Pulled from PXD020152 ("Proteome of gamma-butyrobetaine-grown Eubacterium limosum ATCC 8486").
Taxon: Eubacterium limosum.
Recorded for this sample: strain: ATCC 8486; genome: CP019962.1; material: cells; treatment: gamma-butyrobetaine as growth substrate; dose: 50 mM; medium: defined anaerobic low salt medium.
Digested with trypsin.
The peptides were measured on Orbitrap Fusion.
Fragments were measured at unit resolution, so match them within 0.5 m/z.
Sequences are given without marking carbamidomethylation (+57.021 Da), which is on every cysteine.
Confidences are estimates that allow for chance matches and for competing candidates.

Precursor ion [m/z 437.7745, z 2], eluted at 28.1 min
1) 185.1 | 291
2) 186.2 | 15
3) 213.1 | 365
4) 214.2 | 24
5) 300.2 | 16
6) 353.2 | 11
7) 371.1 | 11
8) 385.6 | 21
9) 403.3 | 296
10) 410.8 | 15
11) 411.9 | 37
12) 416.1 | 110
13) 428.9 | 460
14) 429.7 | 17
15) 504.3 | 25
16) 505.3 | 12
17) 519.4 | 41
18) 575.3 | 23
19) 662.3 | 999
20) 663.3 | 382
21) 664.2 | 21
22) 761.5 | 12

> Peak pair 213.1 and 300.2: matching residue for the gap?
The difference is 87.1, which corresponds to serine (S), residue mass 87.0.

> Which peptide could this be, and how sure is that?
LVSAPFIK (high, 99%)

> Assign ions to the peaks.
  185.1 a2
  213.1 b2
  300.2 b3
  428.9 precursor-H2O 2+
  504.3 y4
  575.3 y5
  662.3 y6
  663.3 y6 isotope

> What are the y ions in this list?
y4, y5 and y6.

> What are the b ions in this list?
b2 and b3.